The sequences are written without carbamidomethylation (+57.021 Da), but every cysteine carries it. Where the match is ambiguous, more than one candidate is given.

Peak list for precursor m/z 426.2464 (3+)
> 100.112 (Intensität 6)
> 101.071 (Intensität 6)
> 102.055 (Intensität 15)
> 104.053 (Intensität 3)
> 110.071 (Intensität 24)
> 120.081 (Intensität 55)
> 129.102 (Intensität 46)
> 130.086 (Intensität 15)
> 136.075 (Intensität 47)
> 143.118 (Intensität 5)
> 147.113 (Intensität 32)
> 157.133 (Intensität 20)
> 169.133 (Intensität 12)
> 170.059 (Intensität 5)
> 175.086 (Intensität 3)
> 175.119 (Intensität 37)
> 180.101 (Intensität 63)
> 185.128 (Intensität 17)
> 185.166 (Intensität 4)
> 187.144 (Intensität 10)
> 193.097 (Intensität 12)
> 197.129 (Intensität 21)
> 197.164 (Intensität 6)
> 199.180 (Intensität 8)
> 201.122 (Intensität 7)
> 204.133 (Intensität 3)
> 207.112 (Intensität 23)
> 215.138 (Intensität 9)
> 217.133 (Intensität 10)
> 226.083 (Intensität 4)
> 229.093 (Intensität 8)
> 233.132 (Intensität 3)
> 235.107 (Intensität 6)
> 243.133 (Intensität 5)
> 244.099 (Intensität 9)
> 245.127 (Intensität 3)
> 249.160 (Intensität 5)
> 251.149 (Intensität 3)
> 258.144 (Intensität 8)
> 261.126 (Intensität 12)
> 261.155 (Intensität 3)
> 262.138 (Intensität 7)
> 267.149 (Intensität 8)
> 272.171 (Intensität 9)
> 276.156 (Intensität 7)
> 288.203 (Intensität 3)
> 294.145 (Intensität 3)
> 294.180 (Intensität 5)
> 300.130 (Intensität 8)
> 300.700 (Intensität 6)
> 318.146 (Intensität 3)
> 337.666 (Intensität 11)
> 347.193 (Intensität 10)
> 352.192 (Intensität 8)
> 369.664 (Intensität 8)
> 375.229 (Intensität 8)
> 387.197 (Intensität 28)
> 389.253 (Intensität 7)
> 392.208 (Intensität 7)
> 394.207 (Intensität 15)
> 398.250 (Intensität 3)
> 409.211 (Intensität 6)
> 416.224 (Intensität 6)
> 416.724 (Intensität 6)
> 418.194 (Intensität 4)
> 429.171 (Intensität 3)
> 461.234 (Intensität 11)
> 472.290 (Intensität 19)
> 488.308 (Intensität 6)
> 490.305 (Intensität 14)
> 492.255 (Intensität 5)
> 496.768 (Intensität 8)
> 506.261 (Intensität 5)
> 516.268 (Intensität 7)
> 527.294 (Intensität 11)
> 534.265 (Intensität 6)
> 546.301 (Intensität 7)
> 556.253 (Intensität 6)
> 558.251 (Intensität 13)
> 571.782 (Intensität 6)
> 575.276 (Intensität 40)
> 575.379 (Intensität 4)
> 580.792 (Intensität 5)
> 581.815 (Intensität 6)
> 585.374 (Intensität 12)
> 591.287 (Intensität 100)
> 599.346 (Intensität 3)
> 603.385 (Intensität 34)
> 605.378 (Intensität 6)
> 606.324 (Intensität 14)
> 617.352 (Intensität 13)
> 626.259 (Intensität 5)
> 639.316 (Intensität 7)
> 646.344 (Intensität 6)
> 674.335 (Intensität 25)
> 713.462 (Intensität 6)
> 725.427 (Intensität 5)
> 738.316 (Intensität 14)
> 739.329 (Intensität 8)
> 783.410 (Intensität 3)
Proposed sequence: KFLTLVNNAEK
Match confidence: confident, 99%
Theoretical neutral mass: 1275.7187 Da; Intensity explained: 31%; Bonds covered: 8 of 10; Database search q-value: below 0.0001; Order not fixed by the main ion series: K1-L3
Peak identities:
y1 147.113
y2 276.156
y3 347.193
y4 461.234
y5 575.276
y6 674.335
b3 389.253
b4 490.305
b5 603.385
y1-H2O 129.102
y1-NH3 130.086
y2-H2O 258.144
y5-NH3 558.251
b4-H2O 472.290
b5-H2O 585.374
internal-NNA 300.130
internal-NNAE 429.171
imm. E 102.055
imm. F 120.081

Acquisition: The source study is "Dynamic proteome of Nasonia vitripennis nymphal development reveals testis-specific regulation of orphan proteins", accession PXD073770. Sample origin: Nasonia vitripennis. The proteins were cleaved with trypsin. Instrument used: Q Exactive HF.